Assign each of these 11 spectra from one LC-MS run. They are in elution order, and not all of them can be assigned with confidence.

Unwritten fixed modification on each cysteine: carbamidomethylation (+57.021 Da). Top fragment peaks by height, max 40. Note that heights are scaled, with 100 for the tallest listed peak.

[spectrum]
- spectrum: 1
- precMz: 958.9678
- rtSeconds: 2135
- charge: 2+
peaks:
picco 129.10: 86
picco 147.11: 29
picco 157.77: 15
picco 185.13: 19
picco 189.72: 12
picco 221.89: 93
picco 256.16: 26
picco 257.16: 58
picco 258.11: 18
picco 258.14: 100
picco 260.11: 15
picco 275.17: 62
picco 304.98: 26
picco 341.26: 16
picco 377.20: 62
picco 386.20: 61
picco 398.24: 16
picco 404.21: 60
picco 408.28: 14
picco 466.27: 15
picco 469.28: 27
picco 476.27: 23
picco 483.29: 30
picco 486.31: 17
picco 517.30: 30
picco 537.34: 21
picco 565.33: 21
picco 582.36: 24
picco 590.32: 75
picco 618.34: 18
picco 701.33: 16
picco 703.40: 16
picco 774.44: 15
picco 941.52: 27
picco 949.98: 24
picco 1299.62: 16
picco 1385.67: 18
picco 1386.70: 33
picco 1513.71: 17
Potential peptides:
1) KAQMQNHSLEMTLEQK at M+1, 0.90
Fragment annotation: 258.14 [y2-NH3] | 129.10 [y1-H2O] | 275.17 [y2] | 386.20 [y3-H2O] | 404.21 [y3] | 257.16 [y2-H2O] | 517.30 [y4] | 147.11 [y1] | 618.34 [y5] | 701.33 [b6]

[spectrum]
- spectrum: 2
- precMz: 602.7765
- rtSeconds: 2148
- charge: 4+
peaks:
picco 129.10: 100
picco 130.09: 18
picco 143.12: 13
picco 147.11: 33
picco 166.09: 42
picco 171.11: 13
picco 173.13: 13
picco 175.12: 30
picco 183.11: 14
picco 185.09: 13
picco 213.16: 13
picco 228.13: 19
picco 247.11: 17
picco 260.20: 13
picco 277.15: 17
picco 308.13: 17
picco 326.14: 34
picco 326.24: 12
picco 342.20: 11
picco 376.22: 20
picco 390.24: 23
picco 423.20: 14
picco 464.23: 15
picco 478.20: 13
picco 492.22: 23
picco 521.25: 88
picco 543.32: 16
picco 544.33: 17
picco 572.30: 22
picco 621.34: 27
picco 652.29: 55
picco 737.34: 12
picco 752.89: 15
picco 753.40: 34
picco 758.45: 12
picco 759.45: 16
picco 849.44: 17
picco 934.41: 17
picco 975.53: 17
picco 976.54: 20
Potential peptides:
1) TSHPVVIDM(ox)PEHNPGQMGGTMR at M+1, 0.85
2) another sequence or form, 0.15
Fragment annotation: 521.25 [y5] | 652.29 [y6] | 326.14 [b3] | 175.12 [y1] | 621.34 [b6] | 934.41 [y9] | 308.13 [b3-H2O] | 849.44 [b8] | 464.23 [y4] | 423.20 [b4] | 478.20 [internal PEHN] | 737.34 [b13(2+)]

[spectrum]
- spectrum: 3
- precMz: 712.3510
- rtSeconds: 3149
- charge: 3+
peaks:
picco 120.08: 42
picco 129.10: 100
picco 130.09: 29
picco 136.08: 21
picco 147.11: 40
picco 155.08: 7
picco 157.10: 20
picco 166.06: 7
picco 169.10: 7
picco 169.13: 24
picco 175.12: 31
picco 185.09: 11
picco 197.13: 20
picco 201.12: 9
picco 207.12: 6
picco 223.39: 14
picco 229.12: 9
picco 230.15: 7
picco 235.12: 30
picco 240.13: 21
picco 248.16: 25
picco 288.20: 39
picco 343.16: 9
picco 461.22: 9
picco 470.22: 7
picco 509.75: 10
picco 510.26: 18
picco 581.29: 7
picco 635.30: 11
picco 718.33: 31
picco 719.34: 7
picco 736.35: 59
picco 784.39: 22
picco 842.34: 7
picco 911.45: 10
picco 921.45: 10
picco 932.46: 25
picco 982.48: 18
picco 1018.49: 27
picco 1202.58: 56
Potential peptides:
1) KEETFTPVPSPHYMEITK at M+1, 0.90
Fragment annotation: 129.10 [y1-H2O] | 736.35 [b6] | 1202.58 [y10] | 120.08 [imm(F)] | 147.11 [y1] | 235.12 [internal PH] | 130.09 [y1-NH3] | 1018.49 [y8] | 932.46 [b8] | 248.16 [y2] | 169.13 [internal PV-CO] | 784.39 [y6] | 240.13 [b2-H2O] | 136.08 [imm(Y)] | 197.13 [internal PV] | 635.30 [b5] | 185.09 [b3-H2O(2+)] | 509.75 [y8(2+)] | 921.45 [y7] | 461.22 [y7(2+)] | 230.15 [a2] | 470.22 [b4-H2O] | 207.12 [internal PH-CO]

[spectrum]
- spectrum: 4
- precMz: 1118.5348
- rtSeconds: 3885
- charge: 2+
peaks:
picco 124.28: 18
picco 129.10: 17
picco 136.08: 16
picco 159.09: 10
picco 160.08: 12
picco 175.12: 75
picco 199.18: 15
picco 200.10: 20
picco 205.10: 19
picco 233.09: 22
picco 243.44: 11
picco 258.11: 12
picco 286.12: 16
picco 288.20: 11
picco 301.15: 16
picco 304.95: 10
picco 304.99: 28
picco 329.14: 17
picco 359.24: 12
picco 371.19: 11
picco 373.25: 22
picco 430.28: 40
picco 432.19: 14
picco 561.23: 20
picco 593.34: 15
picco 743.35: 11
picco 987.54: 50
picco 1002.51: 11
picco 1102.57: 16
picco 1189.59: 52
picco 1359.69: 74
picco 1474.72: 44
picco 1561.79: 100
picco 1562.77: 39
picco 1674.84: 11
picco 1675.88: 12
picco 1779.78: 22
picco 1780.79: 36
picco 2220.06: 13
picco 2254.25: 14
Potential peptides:
1) MTAQELSN(deam)GISDSGHLYAALR at M+1, 0.90
Fragment annotation: 175.12 [y1] | 1359.69 [y13] | 1189.59 [y11] | 987.54 [y9] | 1474.72 [y14] | 430.28 [y4] | 233.09 [b2] | 200.10 [internal AQ] | 561.23 [b5] | 205.10 [a2] | 329.14 [internal AQE] | 1102.57 [y10] | 286.12 [b3-H2O] | 136.08 [imm(Y)] | 593.34 [y5] | 432.19 [b4] | 359.24 [y3] | 258.11 [internal QE] | 743.35 [b7-H2O] | 288.20 [y2] | 371.19 [internal QEL] | 1674.84 [y16]

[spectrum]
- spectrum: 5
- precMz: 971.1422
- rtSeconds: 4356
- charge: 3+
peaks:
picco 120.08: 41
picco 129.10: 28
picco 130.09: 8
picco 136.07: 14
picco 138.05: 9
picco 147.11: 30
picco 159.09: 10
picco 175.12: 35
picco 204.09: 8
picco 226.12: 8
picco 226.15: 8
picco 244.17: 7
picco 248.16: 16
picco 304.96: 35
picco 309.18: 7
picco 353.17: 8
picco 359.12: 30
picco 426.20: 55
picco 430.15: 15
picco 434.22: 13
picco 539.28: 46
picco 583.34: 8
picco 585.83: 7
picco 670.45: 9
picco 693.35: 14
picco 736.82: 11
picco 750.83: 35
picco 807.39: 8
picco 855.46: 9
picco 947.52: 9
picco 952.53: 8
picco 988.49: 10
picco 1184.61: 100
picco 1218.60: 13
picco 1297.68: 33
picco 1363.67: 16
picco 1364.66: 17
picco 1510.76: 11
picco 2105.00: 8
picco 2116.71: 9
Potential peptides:
1) KPESLTADDFSN(deam)GHILPVIQTPDMQR at M+1, 0.90
Fragment annotation: 1184.61 [y10] | 120.08 [imm(F)] | 750.83 [b14(2+)] | 175.12 [y1] | 1297.68 [y11] | 434.22 [y3] | 988.49 [y8] | 226.15 [b2]

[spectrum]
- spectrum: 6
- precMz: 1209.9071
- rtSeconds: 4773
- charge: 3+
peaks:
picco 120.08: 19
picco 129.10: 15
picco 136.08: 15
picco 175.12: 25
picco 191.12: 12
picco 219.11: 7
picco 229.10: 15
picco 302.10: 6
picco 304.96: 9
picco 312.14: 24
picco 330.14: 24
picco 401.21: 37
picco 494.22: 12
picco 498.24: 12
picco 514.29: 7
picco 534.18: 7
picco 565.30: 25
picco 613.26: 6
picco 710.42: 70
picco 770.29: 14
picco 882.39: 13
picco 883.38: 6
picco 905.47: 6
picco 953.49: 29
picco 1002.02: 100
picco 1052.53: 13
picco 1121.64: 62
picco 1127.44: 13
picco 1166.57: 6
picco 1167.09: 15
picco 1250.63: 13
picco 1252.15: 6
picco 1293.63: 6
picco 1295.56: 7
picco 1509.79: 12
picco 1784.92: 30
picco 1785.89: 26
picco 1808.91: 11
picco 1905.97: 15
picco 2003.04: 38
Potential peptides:
1) AFSYDDALEDPAPMTPPPSDMGSIPWKPVIPER at M+1, 0.90
Fragment annotation: 1002.02 [y18(2+)] | 710.42 [y6] | 1121.64 [y9] | 2003.04 [y18] | 401.21 [y3] | 953.49 [y17(2+)] | 175.12 [y1] | 330.14 [internal PMT] | 312.14 [internal PMT-H2O] | 120.08 [imm(F)] | 136.08 [imm(Y)] | 1905.97 [y17] | 229.10 [internal PM] | 770.29 [b7] | 1052.53 [y19(2+)] | 1250.63 [y23(2+)] | 1127.44 [b10] | 498.24 [internal PAPMT] | 1509.79 [y13] | 191.12 [a2] | 494.22 [internal PPPSD] | 1808.91 [y16] | 219.11 [b2] | 514.29 [y4] | 1295.56 [b12] | 1166.57 [y21(2+)] | 302.10 [internal DDA] | 883.38 [b8]

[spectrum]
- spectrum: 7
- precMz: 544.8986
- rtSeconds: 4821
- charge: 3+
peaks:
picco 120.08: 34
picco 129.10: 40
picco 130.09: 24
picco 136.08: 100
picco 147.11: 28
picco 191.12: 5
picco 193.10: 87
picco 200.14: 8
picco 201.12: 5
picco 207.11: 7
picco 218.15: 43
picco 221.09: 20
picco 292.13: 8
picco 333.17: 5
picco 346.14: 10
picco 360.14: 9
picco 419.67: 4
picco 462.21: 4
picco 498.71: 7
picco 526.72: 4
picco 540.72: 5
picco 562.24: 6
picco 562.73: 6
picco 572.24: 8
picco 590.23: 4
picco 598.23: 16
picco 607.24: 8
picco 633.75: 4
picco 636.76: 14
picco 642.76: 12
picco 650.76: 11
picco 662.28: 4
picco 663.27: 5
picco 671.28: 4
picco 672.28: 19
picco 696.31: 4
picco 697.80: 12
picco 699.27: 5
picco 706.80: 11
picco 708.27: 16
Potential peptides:
1) GYAFIEFASFEDAK with a calcium ion in place of two protons (+37.947 Da) (unlocalised), 0.90
Fragment annotation: 136.08 [imm(Y)] | 193.10 [a2] | 218.15 [y2] | 129.10 [y1-H2O] | 120.08 [imm(F)] | 147.11 [y1] | 130.09 [y1-NH3] | 221.09 [b2] | 697.80 [y12-H2O(2+)] | 706.80 [y12(2+)] | 292.13 [b3] | 200.14 [y2-H2O] | 201.12 [y2-NH3] | 333.17 [y3] | 696.31 [y6] | 671.28 [y11(2+)] | 662.28 [y11-H2O(2+)]

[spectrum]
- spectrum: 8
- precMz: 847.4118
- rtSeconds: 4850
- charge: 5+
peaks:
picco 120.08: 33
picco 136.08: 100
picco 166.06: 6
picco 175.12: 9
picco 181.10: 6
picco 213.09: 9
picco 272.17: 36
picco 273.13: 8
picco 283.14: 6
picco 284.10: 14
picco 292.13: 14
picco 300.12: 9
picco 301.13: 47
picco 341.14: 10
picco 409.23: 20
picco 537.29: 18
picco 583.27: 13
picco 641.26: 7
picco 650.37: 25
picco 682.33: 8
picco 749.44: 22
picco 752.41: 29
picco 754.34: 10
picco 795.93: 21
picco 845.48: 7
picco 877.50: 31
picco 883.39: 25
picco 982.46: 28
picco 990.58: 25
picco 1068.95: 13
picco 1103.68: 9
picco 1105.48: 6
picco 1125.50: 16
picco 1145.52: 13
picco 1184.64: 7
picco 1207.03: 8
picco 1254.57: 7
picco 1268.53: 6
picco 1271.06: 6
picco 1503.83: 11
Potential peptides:
1) YHPENLEVYFEDEDRAELYQVSPDSTLLQVLQHPR at M+3, 0.99
Fragment annotation: 136.08 [imm(Y)] | 301.13 [b2] | 272.17 [y2] | 120.08 [imm(F)] | 877.50 [y7] | 752.41 [y13(2+)] | 982.46 [b8] | 883.39 [b7] | 650.37 [y5] | 990.58 [y8] | 749.44 [y6] | 795.93 [y14(2+)] | 409.23 [y3] | 537.29 [y4] | 1125.50 [b18(2+)] | 292.13 [internal YQ] | 1145.52 [b9] | 583.27 [internal PENLE] | 1068.95 [b17(2+)] | 1503.83 [y13] | 341.14 [internal PEN] | 754.34 [b6] | 175.12 [y1] | 300.12 [internal SPD] | 213.09 [internal PD] | 1207.03 [b19(2+)] | 682.33 [internal PENLEV] | 273.13 [a2] | 641.26 [b5] | 1271.06 [b20(2+)]

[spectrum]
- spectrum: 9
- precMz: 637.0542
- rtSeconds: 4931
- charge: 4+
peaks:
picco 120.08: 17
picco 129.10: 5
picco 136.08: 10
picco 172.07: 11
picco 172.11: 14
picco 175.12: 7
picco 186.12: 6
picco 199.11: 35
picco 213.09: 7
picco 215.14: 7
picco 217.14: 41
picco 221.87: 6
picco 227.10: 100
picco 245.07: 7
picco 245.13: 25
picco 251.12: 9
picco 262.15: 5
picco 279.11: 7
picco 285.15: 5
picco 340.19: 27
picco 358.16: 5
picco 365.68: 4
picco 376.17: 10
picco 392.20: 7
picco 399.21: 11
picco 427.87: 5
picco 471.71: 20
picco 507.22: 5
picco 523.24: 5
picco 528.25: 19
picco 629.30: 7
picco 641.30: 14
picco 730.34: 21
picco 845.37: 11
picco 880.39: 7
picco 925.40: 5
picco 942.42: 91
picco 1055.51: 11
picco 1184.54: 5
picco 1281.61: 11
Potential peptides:
1) MIMFLDELGNVPELPDTTEHSR at M+1, 0.95
Fragment annotation: 227.10 [internal PE] | 942.42 [y8] | 217.14 [a2] | 199.11 [internal PE-CO] | 340.19 [internal PEL] | 245.13 [b2] | 730.34 [y6] | 471.71 [y8(2+)] | 528.25 [y4] | 120.08 [imm(F)] | 641.30 [y11(2+)] | 1055.51 [y9] | 172.07 [internal GN] | 399.21 [y3] | 845.37 [y7] | 1281.61 [y11] | 376.17 [b3] | 251.12 [internal MF-CO] | 880.39 [b7] | 245.07 [internal DE] | 629.30 [y5] | 279.11 [internal MF] | 175.12 [y1] | 392.20 [internal IMF] | 213.09 [internal PD] | 523.24 [b4] | 507.22 [internal MFLD] | 925.40 [y8-NH3] | 427.87 [y11(3+)] | 358.16 [b3-H2O] | 262.15 [y2] | 1184.54 [y10] | 285.15 [internal LGN] | 365.68 [y6(2+)]

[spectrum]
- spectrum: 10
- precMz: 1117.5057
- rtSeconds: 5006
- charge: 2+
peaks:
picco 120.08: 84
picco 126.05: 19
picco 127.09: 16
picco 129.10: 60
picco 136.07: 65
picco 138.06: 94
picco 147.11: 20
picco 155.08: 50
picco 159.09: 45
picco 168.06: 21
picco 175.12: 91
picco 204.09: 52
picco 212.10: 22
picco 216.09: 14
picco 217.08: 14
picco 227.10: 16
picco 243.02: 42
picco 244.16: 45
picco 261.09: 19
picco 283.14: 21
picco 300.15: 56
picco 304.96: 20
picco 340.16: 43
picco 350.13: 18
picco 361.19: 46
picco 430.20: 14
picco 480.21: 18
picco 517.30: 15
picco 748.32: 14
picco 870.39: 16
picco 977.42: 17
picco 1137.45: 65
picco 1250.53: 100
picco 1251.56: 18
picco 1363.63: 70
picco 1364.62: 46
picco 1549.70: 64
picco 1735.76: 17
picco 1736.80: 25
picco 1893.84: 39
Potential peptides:
1) GPGQGTWWLLCQTEEEWR at M+1, 0.99
Fragment annotation: 1250.53 [y9] | 175.12 [y1] | 1363.63 [y10] | 1137.45 [y8] | 1549.70 [y11] | 155.08 [b2] | 361.19 [y2] | 159.09 [imm(W)] | 340.16 [b4] | 1893.84 [y14] | 212.10 [b3] | 283.14 [internal PGQ] | 480.21 [b6-H2O] | 977.42 [y7] | 1735.76 [y12] | 870.39 [b8] | 127.09 [a2] | 748.32 [y5]

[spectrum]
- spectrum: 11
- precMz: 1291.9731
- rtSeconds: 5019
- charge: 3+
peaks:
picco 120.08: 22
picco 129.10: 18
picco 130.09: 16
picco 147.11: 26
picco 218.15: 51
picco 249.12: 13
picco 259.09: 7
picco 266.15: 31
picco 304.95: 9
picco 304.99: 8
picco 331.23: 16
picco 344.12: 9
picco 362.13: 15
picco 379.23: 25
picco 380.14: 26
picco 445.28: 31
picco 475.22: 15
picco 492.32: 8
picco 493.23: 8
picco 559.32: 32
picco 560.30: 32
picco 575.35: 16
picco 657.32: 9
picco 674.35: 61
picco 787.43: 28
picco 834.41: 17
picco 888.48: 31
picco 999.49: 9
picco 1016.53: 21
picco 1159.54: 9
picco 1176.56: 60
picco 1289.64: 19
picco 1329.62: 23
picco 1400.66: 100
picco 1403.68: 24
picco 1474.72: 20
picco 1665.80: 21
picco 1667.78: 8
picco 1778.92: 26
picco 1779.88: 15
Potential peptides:
1) YDTILVEVSGHDAPPAILTFEEANLCQTLNN(deam)NIAK at M+2, 0.60
2) YDTILVEVSGHDAPPAILTFEEANLCQTLNNN(deam)IAK at M+2, 0.15
3) YDTILVEVSGHDAPPAILTFEEANLCQTLN(deam)NNIAK at M+2, 0.15
Fragment annotation (first sequence): 1400.66 [b13] | 674.35 [y6] | 1176.56 [y10] | 218.15 [y2] | 560.30 [y5] | 888.48 [y8] | 445.28 [y4] | 266.15 [internal APP] | 787.43 [y7] | 147.11 [y1] | 380.14 [b3] | 379.23 [internal PPAI] | 1403.68 [y12] | 1329.62 [b12] | 120.08 [imm(F)] | 1665.80 [b16] | 1016.53 [y9] | 1474.72 [y13] | 1289.64 [y11] | 129.10 [y1-H2O] | 834.41 [b7] | 130.09 [y1-NH3] | 331.23 [y3] | 475.22 [b4-H2O] | 362.13 [b3-H2O] | 249.12 [internal TF] | 1159.54 [y10-NH3] | 657.32 [y6-NH3] | 344.12 [internal NN(deam)N] | 493.23 [b4] | 492.32 [internal PPAIL] | 259.09 [internal EE]

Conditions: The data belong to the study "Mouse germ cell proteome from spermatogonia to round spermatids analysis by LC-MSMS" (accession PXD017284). Sample: Mus musculus. Proteomic profiling of mouse male germ cells isolated at nine sub-stages of spermatogenesis, from spermatogonia through meiosis to round spermatids. Each sample's peptides were split into five high-pH fractions and each fraction was analysed three times. Recorded for this sample: material: male germ cells; fraction: fraction 2. Enzymatic digestion was performed using trypsin. How were the spectra acquired? On Q Exactive HF, using HCD.